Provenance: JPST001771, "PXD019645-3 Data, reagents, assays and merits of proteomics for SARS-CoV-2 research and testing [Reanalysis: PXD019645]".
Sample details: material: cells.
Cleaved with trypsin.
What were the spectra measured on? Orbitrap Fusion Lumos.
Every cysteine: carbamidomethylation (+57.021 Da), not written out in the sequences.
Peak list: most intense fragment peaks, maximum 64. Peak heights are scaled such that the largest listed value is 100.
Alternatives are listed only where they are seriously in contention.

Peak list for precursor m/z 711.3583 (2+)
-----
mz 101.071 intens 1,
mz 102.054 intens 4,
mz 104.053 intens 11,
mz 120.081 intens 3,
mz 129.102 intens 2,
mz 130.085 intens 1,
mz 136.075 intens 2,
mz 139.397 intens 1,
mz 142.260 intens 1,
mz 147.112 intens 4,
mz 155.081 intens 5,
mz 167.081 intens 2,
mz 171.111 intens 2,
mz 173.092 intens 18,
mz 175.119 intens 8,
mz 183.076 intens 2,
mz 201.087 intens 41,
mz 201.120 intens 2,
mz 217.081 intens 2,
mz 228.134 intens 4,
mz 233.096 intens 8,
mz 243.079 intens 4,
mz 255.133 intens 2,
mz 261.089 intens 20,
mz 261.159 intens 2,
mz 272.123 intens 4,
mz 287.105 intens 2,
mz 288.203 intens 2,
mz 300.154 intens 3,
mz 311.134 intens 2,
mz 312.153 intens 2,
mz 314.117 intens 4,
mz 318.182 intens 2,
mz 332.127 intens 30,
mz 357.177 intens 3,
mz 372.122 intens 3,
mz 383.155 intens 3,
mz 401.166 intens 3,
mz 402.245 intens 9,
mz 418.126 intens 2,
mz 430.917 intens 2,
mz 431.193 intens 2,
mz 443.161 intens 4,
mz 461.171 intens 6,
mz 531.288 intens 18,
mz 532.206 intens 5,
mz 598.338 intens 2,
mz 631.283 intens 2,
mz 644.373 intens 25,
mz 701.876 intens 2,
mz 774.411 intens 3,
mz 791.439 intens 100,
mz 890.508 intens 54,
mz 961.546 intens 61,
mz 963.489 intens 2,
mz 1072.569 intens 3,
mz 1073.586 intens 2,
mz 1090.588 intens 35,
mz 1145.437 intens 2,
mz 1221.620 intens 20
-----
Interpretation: AEMEAVFLENLR
Probability: 99%
Lower-ranked matches: none close
Modified residues: none | Elemental formula: C62H100N16O20S | Mass error: -0.0 ppm | Cleavages seen: 10 of 11 | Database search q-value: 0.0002 | Measured neutral mass: 1420.702 Da | Residues whose order the peaks leave open: A1-E2
Peak identities:
* 175.119 = y(1)
* 288.203 = y(2)
* 402.245 = y(3)
* 531.288 = y(4)
* 644.373 = y(5)
* 791.439 = y(6)
* 890.508 = y(7)
* 961.546 = y(8)
* 1090.588 = y(9)
* 1221.620 = y(10)
* 201.087 = b(2)
* 332.127 = b(3)
* 461.171 = b(4)
* 532.206 = b(5)
* 774.411 = y(6)-NH3
* 1072.569 = y(9)-H2O
* 183.076 = b(2)-H2O
* 314.117 = b(3)-H2O
* 443.161 = b(4)-H2O
* 173.092 = a(2)
* 171.111 = internal-AV
* 228.134 = internal-NL
* 233.096 = internal-EM-CO
* 243.079 = internal-EM-H2O
* 261.089 = internal-EM
* 261.159 = internal-FL
* 300.154 = internal-EAV
* 318.182 = internal-AVF
* 357.177 = internal-LEN
* 431.193 = internal-MEAV
* 102.054 = Imm-E
* 104.053 = Imm-M
* 120.081 = Imm-F